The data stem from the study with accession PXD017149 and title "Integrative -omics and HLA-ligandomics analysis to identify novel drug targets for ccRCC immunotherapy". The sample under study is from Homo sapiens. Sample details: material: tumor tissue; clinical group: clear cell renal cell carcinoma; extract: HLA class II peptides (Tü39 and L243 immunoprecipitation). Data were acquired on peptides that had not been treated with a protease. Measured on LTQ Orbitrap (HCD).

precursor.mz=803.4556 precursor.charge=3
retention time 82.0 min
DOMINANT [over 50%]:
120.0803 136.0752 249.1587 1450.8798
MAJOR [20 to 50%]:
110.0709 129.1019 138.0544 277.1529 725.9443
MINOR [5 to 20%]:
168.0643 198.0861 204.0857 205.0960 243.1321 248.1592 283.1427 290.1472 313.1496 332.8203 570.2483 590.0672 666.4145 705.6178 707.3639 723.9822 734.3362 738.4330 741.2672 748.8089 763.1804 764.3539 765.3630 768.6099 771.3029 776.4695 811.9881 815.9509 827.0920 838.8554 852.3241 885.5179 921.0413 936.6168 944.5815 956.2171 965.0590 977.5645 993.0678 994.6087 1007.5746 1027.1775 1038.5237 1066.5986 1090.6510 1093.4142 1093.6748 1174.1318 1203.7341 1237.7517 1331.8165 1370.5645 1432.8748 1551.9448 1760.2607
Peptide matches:
- LYFGSAFATPFLVVRHQLLKT [very strong]
Elemental formula: C117H178N28O27; Precursor error: +1.4 ppm; Bond coverage: 10 of 20; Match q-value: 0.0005; Species: Homo sapiens; Measured neutral mass: 2407.345 Da
Interpreted peaks:
110.0709 H immonium
120.0803 F immonium
136.0752 Y immonium
205.0960 int. FG
248.1592 y2
249.1587 a2
277.1529 b2
290.1472 int. AFA
725.9443 y12²⁺
776.4695 y13²⁺
811.9881 y14²⁺
885.5179 y15²⁺
921.0413 y16²⁺
993.0678 y18²⁺
994.6087 y8
1066.5986 y19²⁺
1093.6748 y9
1432.8748 y12-H2O
1450.8798 y12
1551.9448 y13